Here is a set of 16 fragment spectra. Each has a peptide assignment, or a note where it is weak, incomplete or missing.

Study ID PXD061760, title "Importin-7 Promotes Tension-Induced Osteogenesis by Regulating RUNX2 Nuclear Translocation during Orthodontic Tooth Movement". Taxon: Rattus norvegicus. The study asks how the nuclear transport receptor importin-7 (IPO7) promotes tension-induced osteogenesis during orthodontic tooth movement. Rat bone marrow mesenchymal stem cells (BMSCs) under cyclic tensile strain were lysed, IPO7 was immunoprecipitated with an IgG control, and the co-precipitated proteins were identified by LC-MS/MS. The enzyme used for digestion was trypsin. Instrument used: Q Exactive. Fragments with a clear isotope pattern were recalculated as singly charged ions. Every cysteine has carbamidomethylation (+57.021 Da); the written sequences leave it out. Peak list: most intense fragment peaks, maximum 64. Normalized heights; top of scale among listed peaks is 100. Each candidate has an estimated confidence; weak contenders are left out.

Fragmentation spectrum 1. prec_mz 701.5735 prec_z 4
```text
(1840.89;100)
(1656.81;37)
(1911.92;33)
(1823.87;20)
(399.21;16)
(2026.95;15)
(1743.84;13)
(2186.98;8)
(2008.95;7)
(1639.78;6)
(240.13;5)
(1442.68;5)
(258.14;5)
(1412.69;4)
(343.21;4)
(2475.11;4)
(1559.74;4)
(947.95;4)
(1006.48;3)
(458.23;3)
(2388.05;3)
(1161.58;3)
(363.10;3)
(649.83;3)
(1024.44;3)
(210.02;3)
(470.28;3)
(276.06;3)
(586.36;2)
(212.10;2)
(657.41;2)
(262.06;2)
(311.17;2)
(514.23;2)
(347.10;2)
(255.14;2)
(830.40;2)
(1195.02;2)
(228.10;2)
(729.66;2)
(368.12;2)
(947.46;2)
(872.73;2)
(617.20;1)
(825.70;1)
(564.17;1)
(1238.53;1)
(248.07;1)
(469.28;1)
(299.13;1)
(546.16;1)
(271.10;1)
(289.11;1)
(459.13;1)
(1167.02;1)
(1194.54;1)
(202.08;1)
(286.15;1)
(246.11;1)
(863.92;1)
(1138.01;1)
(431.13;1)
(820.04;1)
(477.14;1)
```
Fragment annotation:
- internal-SGG, 202.08
- internal-SAS-H2O, 228.10
- b3-H2O, 240.13
- internal-SAS, 246.11
- internal-SC, 248.07
- b3, 258.14
- internal-CD, 276.06
- internal-SGGS, 289.11
- b4-H2O, 311.17
- internal-CDA, 347.10
- internal-SCD, 363.10
- y3, 399.21
- y4, 514.23
- y11^2+, 649.83
- y19^3+, 729.66
- y23^3+, 825.70
- y15-NH3^2+, 863.92
- y17-H2O^2+, 947.46
- y17-NH3^2+, 947.95
- y10, 1161.58
- y22^2+, 1194.54
- y12, 1412.69
- y13, 1559.74
- y14-NH3, 1639.78
- y14, 1656.81
- y15, 1743.84
- y16-NH3, 1823.87
- y16, 1840.89
- y17, 1911.92
- y18-H2O, 2008.95
- y18, 2026.95
- y19, 2186.98
- y22, 2388.05
- y23, 2475.11
Peptide matches:
1. VASASGGSCDAPSPFNHRPGSHLDSHR: 0.99
Measured neutral mass: 2802.265 Da

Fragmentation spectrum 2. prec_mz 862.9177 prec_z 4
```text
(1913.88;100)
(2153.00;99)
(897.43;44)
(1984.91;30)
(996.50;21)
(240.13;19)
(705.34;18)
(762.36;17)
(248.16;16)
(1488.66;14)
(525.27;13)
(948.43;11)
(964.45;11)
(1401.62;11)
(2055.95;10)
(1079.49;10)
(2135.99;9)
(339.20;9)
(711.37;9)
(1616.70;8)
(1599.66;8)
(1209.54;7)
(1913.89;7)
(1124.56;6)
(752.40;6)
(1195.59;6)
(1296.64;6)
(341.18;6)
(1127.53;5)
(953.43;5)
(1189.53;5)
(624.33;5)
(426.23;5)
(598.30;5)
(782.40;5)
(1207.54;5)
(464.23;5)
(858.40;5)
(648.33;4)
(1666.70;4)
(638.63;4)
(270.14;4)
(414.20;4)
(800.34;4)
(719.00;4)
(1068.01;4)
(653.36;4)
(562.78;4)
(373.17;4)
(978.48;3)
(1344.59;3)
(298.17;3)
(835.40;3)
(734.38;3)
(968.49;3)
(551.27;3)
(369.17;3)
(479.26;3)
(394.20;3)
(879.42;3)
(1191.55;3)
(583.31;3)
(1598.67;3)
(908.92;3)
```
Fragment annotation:
- internal-PAA, 240.13
- y2, 248.16
- internal-ATP, 270.14
- internal-PTV, 298.17
- internal-PLQ, 339.20
- internal-ATPA, 341.18
- b3, 373.17
- internal-QADV, 414.20
- internal-PTVQ, 426.23
- y4, 464.23
- internal-PLQAD, 525.27
- y5, 551.27
- b10^2+, 562.78
- b5, 583.31
- b11^2+, 598.30
- internal-PLQADV, 624.33
- y19^3+, 638.63
- y7, 705.34
- b6, 711.37
- y8, 762.36
- b7, 782.40
- y16-NH3^2+, 800.34
- y17^2+, 858.40
- b8-H2O, 879.42
- b8, 897.43
- y18^2+, 908.92
- y19-H2O^2+, 948.43
- y10, 964.45
- b9-H2O, 978.48
- b9, 996.50
- y22-H2O^2+, 1068.01
- y11, 1079.49
- b10, 1124.56
- y23^2+, 1127.53
- y12-H2O, 1189.53
- b11, 1195.59
- y12, 1207.54
- b12, 1296.64
- y13, 1344.59
- y14, 1401.62
- y15, 1488.66
- y16-NH3, 1599.66
- y16, 1616.70
- y19, 1913.88
- y20, 1984.91
- y21, 2055.95
- y22-NH3, 2135.99
- y22, 2153.00
Peptide matches:
1. DEKPLQADVQATPAAPTVQSGHQDTTGPGSTDTK: 0.99
Measured neutral mass: 3447.642 Da

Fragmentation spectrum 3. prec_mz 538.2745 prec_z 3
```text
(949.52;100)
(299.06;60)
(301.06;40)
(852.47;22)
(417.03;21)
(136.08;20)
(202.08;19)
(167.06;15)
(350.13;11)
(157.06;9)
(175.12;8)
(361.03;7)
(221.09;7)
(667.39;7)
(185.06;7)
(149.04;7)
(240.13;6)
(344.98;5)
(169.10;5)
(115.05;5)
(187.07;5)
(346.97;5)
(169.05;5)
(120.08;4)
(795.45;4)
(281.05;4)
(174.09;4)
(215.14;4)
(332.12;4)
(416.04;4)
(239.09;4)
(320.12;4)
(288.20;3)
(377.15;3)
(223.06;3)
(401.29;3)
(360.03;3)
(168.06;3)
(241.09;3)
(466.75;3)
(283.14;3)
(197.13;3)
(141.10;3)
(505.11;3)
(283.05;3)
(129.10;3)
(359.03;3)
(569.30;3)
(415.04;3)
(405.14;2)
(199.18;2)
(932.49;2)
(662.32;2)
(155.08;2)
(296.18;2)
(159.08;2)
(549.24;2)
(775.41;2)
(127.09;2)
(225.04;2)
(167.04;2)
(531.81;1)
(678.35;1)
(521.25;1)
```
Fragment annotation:
- internal-PG-CO, 127.09
- imm(Y), 136.08
- internal-PG, 155.08
- internal-GE-CO, 159.08
- a2, 174.09
- y1, 175.12
- b2-NH3, 185.06
- internal-GE, 187.07
- b2, 202.08
- internal-YG, 221.09
- internal-PGQ, 283.14
- y2, 288.20
- internal-YGE-H2O, 332.12
- internal-YGE, 350.13
- y3, 401.29
- b4-NH3, 405.14
- y8-NH3^2+, 466.75
- y9^2+, 531.81
- internal-PGQEH, 549.24
- internal-PGQEHL, 662.32
- y5, 667.39
- y6, 795.45
- y7, 852.47
- y8-NH3, 932.49
- y8, 949.52
Peptide matches:
1. SNYGEIPGQEHLLR: 0.99
Measured neutral mass: 1611.802 Da

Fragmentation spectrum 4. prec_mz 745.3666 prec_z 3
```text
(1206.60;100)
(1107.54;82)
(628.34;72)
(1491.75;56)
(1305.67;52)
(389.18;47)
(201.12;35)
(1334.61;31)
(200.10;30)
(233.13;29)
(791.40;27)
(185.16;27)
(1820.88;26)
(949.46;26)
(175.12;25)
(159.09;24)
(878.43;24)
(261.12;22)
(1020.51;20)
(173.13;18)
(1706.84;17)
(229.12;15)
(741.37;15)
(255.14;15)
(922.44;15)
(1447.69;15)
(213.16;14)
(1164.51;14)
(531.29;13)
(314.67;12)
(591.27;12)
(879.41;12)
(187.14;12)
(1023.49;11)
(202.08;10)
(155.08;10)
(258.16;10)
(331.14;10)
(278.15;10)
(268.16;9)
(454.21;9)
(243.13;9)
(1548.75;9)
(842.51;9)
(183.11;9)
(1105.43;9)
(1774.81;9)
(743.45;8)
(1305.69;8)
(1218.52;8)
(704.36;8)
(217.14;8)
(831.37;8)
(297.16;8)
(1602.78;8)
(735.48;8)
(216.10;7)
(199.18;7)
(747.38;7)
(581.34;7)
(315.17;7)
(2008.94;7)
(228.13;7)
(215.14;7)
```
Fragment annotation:
- b3, 200.10
- b4, 331.14
- y3, 454.21
- y4, 591.27
- y5, 704.36
- y8, 1164.51
- y10, 1334.61
- y11, 1447.69
- y12, 1548.75
Peptide matches:
1. GAAMIIETLGLCYHLHCFK: 0.90
Measured neutral mass: 2233.078 Da

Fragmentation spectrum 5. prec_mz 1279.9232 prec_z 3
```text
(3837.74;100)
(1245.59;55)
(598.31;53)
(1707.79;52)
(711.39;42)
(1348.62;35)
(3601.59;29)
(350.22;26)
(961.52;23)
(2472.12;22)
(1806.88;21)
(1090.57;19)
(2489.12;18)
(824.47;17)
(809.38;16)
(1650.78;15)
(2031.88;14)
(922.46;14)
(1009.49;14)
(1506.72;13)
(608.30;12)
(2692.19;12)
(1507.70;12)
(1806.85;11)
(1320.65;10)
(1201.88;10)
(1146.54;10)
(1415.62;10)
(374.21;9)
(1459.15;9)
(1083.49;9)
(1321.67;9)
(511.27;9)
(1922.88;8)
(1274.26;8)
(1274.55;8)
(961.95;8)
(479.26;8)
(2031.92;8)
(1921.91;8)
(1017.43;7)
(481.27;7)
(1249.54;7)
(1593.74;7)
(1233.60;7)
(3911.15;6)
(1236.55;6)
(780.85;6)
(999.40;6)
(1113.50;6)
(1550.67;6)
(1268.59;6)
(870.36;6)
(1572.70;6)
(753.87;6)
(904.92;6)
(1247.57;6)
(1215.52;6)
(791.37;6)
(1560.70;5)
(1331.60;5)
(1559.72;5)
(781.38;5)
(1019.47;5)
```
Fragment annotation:
- b3, 350.22
- y3, 374.21
- b4, 479.26
- y8^2+, 481.27
- y4, 511.27
- y5, 598.31
- b5, 608.30
- y6, 711.39
- y13^2+, 753.87
- a7, 781.38
- b7-H2O, 791.37
- b7, 809.38
- y7, 824.47
- b8, 922.46
- y8, 961.52
- b9, 1009.49
- y20^2+, 1083.49
- y9, 1090.57
- b10, 1146.54
- b11, 1233.60
- y23-H2O^2+, 1236.55
- y23^2+, 1245.59
- prec-NH3^3+, 1274.26
- y11, 1320.65
- b12-NH3, 1331.60
- b12, 1348.62
- y13, 1506.72
- b14, 1559.72
- y14, 1593.74
- y15, 1650.78
- y16, 1707.79
- y17, 1806.88
- y18, 1921.91
- b18, 2031.88
- y23-H2O, 2472.12
- y25, 2692.19
- y33, 3601.59
- prec, 3837.74
Peptide matches:
1. VHLEESNLSHSDPNIEDDVGGSGETEEHLISHQAR: 0.99
Measured neutral mass: 3836.748 Da

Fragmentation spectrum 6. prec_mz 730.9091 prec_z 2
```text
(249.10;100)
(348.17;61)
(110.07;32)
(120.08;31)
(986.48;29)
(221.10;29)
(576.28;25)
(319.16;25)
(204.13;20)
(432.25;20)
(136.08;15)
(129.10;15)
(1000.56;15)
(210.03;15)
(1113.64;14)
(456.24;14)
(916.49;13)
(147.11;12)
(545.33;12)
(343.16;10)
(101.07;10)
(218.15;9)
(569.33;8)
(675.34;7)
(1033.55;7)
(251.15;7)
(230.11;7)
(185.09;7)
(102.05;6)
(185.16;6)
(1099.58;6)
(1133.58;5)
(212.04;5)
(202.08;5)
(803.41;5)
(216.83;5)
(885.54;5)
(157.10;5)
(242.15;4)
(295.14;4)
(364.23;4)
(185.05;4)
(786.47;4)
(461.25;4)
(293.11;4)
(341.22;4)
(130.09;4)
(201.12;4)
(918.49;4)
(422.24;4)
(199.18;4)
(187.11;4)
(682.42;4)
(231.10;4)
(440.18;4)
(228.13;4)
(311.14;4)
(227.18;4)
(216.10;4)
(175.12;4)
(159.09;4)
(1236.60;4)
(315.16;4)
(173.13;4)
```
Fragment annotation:
- imm(Q), 101.07
- imm(H), 110.07
- y1-H2O, 129.10
- y1-NH3, 130.09
- y1, 147.11
- y2-NH3, 187.11
- internal-IL-CO, 199.18
- y2, 204.13
- a2, 221.10
- internal-IL, 227.18
- internal-VQ, 228.13
- internal-QI, 242.15
- b2, 249.10
- y3, 319.16
- internal-VQI, 341.22
- internal-DVQ, 343.16
- b3, 348.17
- y4, 432.25
- internal-IDVQ, 456.24
- b4, 461.25
- y5, 545.33
- b5, 576.28
- b6, 675.34
- y7, 786.47
- b7, 803.41
- y8, 885.54
- b8, 916.49
- y9, 1000.56
- y10, 1113.64
Peptide matches:
1. (-17.03)-QHVIDVQILLDGK: 0.99
Measured neutral mass: 1459.804 Da

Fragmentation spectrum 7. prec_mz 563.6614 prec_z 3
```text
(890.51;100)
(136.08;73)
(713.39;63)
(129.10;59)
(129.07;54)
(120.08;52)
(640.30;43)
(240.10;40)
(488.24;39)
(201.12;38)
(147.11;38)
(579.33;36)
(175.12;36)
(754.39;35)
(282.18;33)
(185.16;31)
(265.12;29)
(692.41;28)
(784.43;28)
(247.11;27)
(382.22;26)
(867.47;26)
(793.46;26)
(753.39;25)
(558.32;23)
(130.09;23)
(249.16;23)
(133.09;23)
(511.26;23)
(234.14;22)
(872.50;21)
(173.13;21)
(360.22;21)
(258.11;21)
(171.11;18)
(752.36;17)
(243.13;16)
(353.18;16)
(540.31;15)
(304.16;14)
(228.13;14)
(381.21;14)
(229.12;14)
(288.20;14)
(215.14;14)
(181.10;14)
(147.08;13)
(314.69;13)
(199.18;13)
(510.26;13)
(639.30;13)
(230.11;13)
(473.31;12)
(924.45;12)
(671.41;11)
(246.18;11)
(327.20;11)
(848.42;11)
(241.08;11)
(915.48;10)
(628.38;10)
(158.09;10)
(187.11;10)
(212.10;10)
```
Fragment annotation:
- imm(Y), 136.08
- y1-NH3, 158.09
- y1, 175.12
- y2, 288.20
- b6-H2O^2+, 327.20
- b5-H2O, 540.31
- b5, 558.32
- y4, 579.33
- b6, 671.41
- y5, 692.41
- y6, 793.46
- y7-H2O, 872.50
- y7, 890.51
Peptide matches:
1. KVTQTLQPTLYQIR: 0.99
Measured neutral mass: 1687.962 Da

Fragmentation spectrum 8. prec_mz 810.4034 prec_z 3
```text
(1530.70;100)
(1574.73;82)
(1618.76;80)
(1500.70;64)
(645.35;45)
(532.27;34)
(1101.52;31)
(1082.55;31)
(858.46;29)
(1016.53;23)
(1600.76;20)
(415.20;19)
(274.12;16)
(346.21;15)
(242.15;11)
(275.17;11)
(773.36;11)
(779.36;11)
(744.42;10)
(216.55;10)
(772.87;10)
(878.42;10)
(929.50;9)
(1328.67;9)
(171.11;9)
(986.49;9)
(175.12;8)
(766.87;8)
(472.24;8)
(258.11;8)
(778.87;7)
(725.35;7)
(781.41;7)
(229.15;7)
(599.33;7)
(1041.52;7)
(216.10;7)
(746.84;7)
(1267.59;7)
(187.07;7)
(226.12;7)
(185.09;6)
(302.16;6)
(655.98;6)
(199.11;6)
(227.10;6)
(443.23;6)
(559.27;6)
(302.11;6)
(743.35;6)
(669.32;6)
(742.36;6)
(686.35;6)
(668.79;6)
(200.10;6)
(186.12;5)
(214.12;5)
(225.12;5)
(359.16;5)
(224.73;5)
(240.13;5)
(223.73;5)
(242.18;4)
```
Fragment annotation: none made
Peptide matches: no confident match
Measured neutral mass: 2428.188 Da

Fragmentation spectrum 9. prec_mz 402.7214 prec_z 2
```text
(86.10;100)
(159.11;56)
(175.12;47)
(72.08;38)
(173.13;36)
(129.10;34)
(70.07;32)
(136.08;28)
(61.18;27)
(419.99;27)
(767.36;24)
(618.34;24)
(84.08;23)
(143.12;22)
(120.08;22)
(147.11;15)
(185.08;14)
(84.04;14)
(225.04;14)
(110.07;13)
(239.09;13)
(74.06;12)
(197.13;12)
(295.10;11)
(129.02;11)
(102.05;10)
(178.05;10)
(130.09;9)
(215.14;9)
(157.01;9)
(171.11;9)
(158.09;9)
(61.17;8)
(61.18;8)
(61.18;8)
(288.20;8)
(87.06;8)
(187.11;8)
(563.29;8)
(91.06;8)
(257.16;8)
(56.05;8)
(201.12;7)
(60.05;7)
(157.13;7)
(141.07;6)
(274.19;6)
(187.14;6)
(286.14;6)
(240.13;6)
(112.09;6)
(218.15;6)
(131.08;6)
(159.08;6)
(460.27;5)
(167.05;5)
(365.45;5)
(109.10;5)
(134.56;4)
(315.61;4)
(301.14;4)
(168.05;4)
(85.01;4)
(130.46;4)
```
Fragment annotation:
- a1, 60.05
- imm(V), 72.08
- imm(T), 74.06
- imm(R-NH3), 112.09
- y1-NH3, 158.09
- a2, 159.11
- y1, 175.12
- b2, 187.11
- y2-NH3, 257.16
- y2, 274.19
- y3, 460.27
- y5, 618.34
Peptide matches:
1. SVGTWVR: 0.45
2. something else: 0.55
Measured neutral mass: 803.428 Da

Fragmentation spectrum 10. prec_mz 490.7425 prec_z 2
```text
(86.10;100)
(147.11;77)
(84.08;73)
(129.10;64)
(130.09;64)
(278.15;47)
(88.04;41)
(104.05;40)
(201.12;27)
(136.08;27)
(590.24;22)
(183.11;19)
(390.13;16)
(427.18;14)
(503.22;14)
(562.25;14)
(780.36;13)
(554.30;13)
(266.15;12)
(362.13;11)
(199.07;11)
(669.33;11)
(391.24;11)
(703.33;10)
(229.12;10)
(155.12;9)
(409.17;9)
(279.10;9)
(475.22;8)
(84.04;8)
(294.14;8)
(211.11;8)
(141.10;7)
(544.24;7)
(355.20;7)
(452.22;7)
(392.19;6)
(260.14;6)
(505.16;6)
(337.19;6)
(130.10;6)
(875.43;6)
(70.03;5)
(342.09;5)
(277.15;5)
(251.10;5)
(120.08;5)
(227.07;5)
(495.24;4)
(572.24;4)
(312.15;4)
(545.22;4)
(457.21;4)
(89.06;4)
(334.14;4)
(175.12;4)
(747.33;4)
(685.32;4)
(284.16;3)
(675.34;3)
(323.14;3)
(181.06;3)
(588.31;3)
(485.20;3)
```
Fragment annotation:
- imm(K-NH3), 84.08
- imm(L/I), 86.10
- imm(D), 88.04
- imm(M), 104.05
- y1-H2O, 129.10
- y1-NH3, 130.09
- y1, 147.11
- b2-H2O, 183.11
- b2, 201.12
- y2-H2O, 260.14
- y2, 278.15
- b6, 588.31
- b7-H2O, 685.32
- b7, 703.33
- y7, 780.36
- y8-H2O, 875.43
Peptide matches:
1. SLVSSNDMK: 0.30
2. something else: 0.70
Measured neutral mass: 979.470 Da

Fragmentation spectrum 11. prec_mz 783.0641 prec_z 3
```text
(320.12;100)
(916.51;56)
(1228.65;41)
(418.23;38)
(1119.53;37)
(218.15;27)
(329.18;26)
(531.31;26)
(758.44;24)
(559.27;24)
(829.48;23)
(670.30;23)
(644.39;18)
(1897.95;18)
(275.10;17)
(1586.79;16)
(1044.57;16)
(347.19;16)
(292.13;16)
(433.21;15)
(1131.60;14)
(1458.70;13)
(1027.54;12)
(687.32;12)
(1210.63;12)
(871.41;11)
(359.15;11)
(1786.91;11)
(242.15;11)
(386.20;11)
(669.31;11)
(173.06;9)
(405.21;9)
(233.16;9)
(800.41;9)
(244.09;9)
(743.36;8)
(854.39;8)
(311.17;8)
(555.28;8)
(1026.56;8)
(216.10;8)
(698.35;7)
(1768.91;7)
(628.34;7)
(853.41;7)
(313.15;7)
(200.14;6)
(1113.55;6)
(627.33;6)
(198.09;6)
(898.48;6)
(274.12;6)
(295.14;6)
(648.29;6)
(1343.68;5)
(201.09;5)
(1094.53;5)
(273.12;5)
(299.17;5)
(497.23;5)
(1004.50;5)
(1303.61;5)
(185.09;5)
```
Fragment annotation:
- internal-PS, 185.09
- internal-QS-H2O, 198.09
- y2-H2O, 200.14
- internal-AE, 201.09
- internal-QS, 216.10
- y2, 218.15
- internal-IQ, 242.15
- internal-SAN, 273.12
- internal-PSQ-H2O, 295.14
- internal-ANL, 299.17
- internal-PSQ, 313.15
- y3-H2O, 329.18
- y3, 347.19
- internal-KDD, 359.15
- internal-SANL, 386.20
- y4, 418.23
- y5, 531.31
- y6, 644.39
- b7-NH3, 743.36
- y7, 758.44
- y8, 829.48
- y9, 916.51
- y10-H2O, 1026.56
- y10-NH3, 1027.54
- y10, 1044.57
- y11, 1131.60
- y12-H2O, 1210.63
- y12, 1228.65
- y13, 1343.68
- y14, 1458.70
- y15, 1586.79
- y17-H2O, 1768.91
- y17, 1786.91
- y18-NH3, 1897.95
Peptide matches:
1. NGFIQSLKDDPSQSANLLAEAK via the M+1 peak: 0.90
Measured neutral mass: 2346.170 Da (M+1 peak)

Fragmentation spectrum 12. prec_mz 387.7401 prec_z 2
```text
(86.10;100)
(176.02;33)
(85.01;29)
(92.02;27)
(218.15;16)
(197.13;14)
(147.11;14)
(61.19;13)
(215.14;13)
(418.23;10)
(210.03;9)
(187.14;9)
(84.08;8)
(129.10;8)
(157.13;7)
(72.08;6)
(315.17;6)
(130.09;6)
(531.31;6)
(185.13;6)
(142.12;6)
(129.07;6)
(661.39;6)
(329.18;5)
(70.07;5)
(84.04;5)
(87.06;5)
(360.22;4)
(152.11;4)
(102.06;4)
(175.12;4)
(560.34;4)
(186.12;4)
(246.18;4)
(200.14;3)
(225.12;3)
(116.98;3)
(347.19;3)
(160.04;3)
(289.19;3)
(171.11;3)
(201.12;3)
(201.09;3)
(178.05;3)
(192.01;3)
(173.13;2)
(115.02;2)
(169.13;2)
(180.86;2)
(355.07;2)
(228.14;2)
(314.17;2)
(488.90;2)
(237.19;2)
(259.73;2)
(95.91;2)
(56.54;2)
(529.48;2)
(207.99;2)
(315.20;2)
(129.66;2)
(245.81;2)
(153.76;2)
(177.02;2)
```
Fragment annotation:
- imm(V), 72.08
- imm(K-NH3), 84.08
- imm(L/I), 86.10
- imm(N), 87.06
- y1-H2O, 129.10
- y1-NH3, 130.09
- y1, 147.11
- a2, 187.14
- b2-H2O, 197.13
- b2, 215.14
- y2, 246.18
- internal-SLN, 315.17
- y3, 360.22
- y5, 560.34
- y6, 661.39
Peptide matches:
1. LTSLNVK: 0.65
2. LTLTQAK: 0.10
3. something else: 0.25
Measured neutral mass: 773.466 Da

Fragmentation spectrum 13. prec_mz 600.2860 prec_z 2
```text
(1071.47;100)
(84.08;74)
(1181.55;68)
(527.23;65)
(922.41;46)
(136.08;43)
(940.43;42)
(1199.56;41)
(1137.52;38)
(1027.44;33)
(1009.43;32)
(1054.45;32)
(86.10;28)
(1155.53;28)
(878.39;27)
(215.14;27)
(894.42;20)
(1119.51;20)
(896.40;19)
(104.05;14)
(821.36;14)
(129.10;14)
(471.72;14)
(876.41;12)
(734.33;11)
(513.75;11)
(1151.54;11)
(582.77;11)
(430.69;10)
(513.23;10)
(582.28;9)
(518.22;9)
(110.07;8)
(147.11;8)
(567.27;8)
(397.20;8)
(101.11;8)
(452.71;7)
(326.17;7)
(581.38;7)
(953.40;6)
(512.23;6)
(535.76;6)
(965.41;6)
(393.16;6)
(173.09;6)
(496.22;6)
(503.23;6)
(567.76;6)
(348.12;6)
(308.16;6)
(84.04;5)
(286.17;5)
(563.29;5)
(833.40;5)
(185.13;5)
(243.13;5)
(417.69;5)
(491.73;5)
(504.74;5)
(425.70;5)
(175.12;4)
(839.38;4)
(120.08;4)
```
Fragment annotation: none made
Peptide matches: no confident match
Measured neutral mass: 1198.557 Da

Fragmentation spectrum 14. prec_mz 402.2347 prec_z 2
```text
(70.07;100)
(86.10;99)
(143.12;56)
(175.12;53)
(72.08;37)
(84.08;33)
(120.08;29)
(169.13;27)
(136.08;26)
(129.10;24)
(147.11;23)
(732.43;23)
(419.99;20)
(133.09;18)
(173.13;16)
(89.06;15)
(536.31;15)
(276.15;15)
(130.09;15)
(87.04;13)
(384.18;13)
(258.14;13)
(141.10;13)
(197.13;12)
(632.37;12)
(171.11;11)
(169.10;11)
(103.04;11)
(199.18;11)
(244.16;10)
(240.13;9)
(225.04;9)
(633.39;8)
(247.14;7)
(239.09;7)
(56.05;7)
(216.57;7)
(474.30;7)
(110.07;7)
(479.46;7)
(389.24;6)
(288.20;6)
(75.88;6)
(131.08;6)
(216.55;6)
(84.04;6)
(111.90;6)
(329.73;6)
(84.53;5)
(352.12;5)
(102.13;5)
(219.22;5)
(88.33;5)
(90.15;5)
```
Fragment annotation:
- imm(P), 70.07
- imm(V), 72.08
- imm(E-H2O), 84.04
- imm(K-NH3), 84.08
- imm(L/I), 86.10
- imm(F), 120.08
- y1-H2O, 129.10
- y1-NH3, 130.09
- a2, 141.10
- y1, 147.11
- b2, 169.10
- internal-PV-CO, 169.13
- internal-PV, 197.13
- internal-VF, 247.14
- y2-H2O, 258.14
- y2, 276.15
- y3, 389.24
- y4, 536.31
- y6, 732.43
Peptide matches:
1. APVFIEK: 0.90
Measured neutral mass: 802.455 Da

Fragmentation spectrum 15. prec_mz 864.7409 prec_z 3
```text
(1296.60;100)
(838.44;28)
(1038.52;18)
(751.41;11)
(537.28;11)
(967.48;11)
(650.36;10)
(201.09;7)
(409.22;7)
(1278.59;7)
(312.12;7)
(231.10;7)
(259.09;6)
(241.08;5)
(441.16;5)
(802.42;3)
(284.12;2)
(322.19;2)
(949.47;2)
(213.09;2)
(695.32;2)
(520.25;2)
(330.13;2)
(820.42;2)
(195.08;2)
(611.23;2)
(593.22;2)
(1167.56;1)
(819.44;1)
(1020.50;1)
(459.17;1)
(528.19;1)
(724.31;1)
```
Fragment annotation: none made
Peptide matches: no confident match
Measured neutral mass: 2591.201 Da

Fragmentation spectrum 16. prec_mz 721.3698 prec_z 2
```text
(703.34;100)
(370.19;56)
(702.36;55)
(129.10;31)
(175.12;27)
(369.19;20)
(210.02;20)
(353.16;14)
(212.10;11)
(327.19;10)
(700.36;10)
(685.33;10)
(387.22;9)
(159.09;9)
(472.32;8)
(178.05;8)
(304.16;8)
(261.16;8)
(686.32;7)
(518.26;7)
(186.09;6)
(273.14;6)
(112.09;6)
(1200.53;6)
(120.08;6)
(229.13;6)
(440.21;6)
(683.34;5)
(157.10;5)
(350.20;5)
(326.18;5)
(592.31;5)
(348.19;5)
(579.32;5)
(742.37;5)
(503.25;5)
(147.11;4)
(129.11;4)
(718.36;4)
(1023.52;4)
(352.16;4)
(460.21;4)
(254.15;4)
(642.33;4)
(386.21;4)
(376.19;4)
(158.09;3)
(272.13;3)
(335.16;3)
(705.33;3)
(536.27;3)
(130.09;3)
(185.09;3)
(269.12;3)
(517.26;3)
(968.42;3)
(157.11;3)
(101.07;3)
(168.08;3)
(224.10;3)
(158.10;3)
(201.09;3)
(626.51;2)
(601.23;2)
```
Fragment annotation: none made
Peptide matches: unknown
Measured neutral mass: 1440.725 Da